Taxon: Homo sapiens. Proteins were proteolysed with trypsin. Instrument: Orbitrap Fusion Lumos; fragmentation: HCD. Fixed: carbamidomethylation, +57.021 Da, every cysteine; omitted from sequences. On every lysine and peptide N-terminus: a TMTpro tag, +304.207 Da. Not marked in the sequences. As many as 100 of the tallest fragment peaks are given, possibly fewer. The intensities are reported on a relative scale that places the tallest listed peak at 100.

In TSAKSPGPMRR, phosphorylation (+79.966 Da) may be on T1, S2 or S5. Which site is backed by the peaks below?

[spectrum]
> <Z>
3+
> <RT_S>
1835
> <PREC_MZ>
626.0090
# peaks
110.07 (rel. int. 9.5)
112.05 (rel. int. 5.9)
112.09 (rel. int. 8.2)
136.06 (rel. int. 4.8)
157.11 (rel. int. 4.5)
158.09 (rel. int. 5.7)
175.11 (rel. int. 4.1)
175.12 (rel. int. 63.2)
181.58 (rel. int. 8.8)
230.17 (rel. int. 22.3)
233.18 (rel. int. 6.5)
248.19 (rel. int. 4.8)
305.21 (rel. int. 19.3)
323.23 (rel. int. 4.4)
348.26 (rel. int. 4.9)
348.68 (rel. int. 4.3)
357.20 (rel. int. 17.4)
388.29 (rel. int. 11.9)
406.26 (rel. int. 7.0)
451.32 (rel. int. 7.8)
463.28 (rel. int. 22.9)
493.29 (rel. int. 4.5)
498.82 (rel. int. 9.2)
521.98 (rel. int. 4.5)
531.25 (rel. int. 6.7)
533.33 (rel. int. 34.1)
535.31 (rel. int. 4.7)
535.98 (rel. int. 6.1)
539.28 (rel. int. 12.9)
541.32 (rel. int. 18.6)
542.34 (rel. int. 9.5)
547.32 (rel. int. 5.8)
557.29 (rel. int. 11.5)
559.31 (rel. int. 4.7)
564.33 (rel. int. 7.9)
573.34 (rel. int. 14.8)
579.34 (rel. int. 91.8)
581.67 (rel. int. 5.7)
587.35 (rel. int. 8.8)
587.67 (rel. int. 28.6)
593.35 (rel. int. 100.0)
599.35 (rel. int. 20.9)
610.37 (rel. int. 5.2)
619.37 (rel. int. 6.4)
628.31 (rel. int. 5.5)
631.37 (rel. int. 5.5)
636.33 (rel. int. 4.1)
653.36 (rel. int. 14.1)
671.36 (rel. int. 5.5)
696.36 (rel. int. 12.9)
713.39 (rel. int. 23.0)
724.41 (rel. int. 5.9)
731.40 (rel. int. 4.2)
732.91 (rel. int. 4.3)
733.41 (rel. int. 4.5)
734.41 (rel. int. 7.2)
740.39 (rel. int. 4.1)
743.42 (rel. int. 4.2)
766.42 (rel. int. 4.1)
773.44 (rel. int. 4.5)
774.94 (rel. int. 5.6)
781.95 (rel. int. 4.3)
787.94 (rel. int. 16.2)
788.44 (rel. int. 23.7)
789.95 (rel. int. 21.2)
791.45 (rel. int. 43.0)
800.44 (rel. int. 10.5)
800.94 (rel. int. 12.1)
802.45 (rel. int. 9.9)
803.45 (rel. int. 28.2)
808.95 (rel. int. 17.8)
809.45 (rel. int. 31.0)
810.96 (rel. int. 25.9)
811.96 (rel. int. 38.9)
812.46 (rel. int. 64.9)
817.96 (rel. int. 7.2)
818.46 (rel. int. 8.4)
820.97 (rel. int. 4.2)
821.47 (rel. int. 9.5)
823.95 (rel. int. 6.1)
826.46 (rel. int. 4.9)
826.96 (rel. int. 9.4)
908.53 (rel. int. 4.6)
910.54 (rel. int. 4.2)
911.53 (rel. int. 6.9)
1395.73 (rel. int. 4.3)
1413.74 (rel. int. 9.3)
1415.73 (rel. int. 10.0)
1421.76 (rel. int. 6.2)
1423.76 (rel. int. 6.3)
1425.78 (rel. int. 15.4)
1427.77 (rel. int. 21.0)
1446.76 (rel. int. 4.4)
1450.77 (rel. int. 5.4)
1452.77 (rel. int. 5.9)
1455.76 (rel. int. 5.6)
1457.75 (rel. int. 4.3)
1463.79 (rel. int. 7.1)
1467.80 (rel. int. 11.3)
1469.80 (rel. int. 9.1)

The modification lies on S5, hence TSAKS[+79.9663]PGPMRR. ion(s): b2 at 493.29, b4++ at 498.82 and b3 at 564.33 | fits: S5 | does not fit: S2. Putting the modification on S5 matches b1 at 406.26, b4++ at 498.82 and b3 at 564.33; putting it on T1 does not.

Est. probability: 99%
What each peak is: y1 175.12; y4 559.31; y6 713.39; y6++ 357.20; b1 406.26; b2 493.29; b3 564.33; b4++ 498.82; y1-H2O 157.11; y1-NH3 158.09; y6-NH3 696.36; y6-NH3++ 348.68; b5-H3PO4++ 533.33; b7-H3PO4++ 610.37; b9-H3PO4++ 724.41; parent-H3PO4+++ 593.35; int PGPMR 539.28; imm R-NH3 112.09; intact tag 305.21